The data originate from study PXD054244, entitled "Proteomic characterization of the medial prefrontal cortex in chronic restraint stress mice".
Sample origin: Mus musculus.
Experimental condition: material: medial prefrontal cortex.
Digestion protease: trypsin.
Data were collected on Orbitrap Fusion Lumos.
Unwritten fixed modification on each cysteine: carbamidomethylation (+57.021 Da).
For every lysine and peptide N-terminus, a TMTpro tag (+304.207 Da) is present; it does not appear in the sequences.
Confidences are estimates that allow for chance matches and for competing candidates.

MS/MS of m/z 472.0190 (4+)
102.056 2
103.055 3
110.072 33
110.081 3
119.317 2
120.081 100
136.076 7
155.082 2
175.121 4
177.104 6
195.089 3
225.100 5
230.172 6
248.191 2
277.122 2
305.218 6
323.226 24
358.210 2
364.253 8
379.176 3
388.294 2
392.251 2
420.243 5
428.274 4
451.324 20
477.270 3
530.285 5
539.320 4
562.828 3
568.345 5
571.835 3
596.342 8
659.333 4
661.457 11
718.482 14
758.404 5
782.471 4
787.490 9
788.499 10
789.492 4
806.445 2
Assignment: FSGFEASHGPIK
Estimated confidence: 0.99
Mods: only the fixed ones
Chemical formula: C75[13C]14H135N17[15N]4O23
Intensity explained: 65%
Cleavages seen: 7 of 11
Protein: Receptor-type tyrosine-protein phosphatase eta (Ptprj, Q64455)
Residues: 738-749
Taxon: Mus musculus
Observed mass: 1884.047 Da
Ions assigned:
  451.324 y1 +K
  661.457 y3 +PI
  718.482 y4 +G
  428.274 y5++ +H
  571.835 y8++ +EAS
  539.320 b2 +FS
  596.342 b3 +G
  562.828 y8-H2O++
  568.345 a3
  155.082 int GP
  195.089 int HG
  225.100 int SH
  277.122 int FE
  379.176 int SHGP
  102.056 immonium E
  110.072 immonium H
  120.081 immonium F
  305.218 whole tag